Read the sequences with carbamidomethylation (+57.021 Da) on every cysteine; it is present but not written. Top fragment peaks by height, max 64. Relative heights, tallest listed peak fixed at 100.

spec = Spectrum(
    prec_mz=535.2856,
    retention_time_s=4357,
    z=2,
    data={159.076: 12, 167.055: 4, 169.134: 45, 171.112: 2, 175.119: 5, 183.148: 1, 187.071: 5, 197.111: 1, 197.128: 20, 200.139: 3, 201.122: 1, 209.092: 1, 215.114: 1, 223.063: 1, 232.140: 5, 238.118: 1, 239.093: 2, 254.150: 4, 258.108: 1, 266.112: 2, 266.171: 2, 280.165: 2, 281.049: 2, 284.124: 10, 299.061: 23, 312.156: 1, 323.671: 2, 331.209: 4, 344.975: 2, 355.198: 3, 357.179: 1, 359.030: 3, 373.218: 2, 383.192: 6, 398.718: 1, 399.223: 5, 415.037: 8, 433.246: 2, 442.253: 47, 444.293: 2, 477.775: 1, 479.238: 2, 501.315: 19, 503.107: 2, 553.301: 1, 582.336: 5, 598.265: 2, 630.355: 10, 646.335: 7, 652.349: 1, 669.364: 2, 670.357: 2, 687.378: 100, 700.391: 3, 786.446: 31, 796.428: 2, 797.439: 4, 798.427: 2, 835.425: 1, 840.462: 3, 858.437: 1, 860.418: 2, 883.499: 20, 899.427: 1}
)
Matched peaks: 175.12 -> y1 +R; 232.14 -> y2 +G; 331.21 -> y3 +V; 444.29 -> y4 +L; 501.32 -> y5 +G; 630.36 -> y6 +E; 687.38 -> y7 +G; 786.45 -> y8 +V; 883.50 -> y9 +P; 442.25 -> y9^2; 477.78 -> y10^2 +A; 187.07 -> b2 +DA; 284.12 -> b3 +P; 383.19 -> b4 +V; 215.11 -> y2-NH3; 669.36 -> y7-H2O; 670.36 -> y7-NH3; 433.25 -> y9-H2O^2; 266.11 -> b3-H2O; 159.08 -> a2; 355.20 -> a4; 169.13 -> int PV-CO; 171.11 -> int GL; 197.13 -> int PV; 254.15 -> int PVG; 357.18 -> int GEGL; 399.22 -> int EGLV; 553.30 -> int PVGEGL
Candidate peptides:
1. DAPVGEGLVGR: high
Mods: none
Molecular formula: C45H76N14O16
Calculated mass: 1068.5564 Da
Mass error: +0.3 ppm
Bond coverage: 10 of 10
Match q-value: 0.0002
Order not shown by the fragments: none

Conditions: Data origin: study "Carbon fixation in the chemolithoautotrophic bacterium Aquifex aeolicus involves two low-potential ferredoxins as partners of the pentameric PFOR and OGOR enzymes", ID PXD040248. Source species: Aquifex aeolicus. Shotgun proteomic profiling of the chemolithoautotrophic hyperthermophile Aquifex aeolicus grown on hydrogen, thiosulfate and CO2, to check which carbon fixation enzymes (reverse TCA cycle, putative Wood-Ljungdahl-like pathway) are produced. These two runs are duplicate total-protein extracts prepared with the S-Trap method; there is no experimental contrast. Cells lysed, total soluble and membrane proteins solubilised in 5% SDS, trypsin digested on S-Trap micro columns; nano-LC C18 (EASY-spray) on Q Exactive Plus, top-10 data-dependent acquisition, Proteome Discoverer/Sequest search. Conditions of this sample: strain: VF5; material: cells; medium: SME mineral medium with thiosulfate under H2/CO2; time: late exponential phase; extract: total protein extract (5% SDS), S-Trap digestion. The peptides come from proteins digested with trypsin. How were the ions fragmented? By HCD.